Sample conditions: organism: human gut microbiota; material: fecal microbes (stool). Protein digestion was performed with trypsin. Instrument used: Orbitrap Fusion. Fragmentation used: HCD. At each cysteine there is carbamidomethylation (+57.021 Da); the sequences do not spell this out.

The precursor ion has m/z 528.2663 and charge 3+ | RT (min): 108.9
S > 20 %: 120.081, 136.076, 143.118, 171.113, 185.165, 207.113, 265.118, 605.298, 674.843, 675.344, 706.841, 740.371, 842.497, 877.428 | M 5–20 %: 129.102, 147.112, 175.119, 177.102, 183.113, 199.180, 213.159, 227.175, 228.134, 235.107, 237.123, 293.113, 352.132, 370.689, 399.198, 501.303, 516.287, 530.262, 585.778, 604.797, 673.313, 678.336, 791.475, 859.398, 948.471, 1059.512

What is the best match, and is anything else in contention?
1) AVGFM[Oxidation]LAHPYGFTR [firm]

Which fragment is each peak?
m/z 136.08: Imm-Y
m/z 143.12: a2
m/z 740.37: y6
m/z 675.34: y12-64^2 isotope
m/z 706.84: y12^2
m/z 674.84: y12-64^2
m/z 120.08: Imm-F
m/z 877.43: y7
m/z 171.11: b2
m/z 175.12: y1
m/z 352.13: int. GFM[Oxidation]
m/z 948.47: y8
m/z 370.69: y6^2
m/z 228.13: b3
m/z 604.80: y10^2
m/z 678.34: y11^2

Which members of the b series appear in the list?
b2 and b3.

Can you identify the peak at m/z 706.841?
At m/z 706.841: y12^2, corresponding to the last 12 residues (GFMLAHPYGFTR), charge 2+.